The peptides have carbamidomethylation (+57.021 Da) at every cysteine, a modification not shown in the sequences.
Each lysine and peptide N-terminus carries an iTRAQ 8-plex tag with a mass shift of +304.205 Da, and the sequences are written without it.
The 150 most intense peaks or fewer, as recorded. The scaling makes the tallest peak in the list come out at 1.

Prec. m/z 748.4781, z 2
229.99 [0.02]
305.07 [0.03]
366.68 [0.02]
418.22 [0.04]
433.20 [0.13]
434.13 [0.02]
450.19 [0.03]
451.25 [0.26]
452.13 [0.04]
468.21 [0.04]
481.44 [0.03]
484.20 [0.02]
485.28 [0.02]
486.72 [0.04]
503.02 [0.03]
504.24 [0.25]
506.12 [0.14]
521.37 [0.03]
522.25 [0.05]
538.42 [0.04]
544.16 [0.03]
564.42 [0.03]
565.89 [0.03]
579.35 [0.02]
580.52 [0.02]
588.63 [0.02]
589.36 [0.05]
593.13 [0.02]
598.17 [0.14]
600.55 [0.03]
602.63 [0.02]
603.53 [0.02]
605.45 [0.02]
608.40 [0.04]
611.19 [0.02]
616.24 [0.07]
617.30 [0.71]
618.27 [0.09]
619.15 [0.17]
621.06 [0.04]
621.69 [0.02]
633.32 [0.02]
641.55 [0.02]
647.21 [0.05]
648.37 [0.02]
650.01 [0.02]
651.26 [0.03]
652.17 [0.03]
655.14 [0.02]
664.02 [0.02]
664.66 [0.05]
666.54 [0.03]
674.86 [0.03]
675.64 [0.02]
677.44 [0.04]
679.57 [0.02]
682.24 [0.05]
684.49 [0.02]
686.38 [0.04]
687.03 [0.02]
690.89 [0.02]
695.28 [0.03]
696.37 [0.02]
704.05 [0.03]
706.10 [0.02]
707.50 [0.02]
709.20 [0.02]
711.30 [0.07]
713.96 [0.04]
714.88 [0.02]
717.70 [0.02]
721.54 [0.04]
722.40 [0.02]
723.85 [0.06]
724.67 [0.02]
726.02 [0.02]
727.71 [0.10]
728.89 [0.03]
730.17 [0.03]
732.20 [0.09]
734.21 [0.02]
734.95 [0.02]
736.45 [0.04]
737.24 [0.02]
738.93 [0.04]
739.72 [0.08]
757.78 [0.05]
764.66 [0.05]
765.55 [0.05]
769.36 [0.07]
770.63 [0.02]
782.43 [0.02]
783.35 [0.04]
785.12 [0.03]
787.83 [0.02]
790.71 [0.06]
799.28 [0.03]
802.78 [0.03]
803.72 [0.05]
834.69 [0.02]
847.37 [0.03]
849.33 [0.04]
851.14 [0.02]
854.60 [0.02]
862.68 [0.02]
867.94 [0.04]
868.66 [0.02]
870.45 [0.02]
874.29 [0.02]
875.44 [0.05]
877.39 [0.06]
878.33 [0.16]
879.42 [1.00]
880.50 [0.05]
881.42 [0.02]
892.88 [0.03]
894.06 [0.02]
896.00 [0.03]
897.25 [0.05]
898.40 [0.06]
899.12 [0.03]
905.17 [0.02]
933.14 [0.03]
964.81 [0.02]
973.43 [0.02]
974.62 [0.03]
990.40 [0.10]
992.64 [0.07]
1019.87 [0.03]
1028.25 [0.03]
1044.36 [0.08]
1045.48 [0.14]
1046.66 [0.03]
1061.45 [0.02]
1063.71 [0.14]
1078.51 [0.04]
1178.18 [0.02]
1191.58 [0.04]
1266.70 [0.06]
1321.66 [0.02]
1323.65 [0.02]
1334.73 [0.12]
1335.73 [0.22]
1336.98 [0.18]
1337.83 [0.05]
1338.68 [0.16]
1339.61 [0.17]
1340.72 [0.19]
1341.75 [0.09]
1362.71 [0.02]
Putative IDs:
  QAIPALFK	99%
PTMs: only the fixed ones
Molecular formula: C57[13C]14H118N16[15N]2O16
Error: +2.2 ppm
Bonds covered: 7 of 7
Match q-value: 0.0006
Protein: Alanine/arginine aminopeptidase (AAP1, P37898)
Residues: 677-684
Measured neutral mass: 1494.942 Da
Order not fixed by the main ion series: none
Annotated peaks:
- 451.25: y1
- 598.17: y2
- 711.30: y3
- 782.43: y4
- 879.42: y5
- 992.64: y6
- 1063.71: y7
- 433.20: b1
- 504.24: b2
- 617.30: b3
- 898.40: b6
- 1045.48: b7
- 589.36: a3
- 452.13: y1 13C
- 618.27: b3 13C

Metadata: Sampled organism(s): Saccharomyces cerevisiae. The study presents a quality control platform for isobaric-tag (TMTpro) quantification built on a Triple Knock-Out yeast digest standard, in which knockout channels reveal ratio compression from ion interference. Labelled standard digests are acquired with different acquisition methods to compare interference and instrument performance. The digest was prepared with trypsin. Fragmentation by CID. Fragment m/z values are accurate only to about 0.5.